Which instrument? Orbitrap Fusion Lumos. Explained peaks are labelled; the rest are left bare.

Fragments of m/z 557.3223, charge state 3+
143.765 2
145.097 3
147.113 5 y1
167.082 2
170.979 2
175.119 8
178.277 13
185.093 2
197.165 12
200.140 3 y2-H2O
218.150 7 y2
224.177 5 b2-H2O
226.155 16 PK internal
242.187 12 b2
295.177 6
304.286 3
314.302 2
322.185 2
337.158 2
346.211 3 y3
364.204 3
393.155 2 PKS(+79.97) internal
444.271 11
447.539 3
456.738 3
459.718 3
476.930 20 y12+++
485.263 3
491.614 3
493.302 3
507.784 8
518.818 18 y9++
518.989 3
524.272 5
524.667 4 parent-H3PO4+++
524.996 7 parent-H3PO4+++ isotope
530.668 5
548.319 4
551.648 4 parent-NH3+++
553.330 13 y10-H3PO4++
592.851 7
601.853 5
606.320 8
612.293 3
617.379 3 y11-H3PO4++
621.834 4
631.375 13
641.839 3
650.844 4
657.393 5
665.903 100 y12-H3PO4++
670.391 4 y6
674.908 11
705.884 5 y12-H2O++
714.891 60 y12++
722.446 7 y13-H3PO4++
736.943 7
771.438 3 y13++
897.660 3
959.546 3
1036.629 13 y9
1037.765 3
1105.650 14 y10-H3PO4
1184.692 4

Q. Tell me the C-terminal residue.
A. Residue: lysine (K).

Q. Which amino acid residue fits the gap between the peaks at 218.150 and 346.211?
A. The gap comes to 128.061. The residue that fits is glutamine (Q), residue mass 128.059.

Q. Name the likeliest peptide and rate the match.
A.
- KIPKS(+79.97)PLRNPLQAK 99%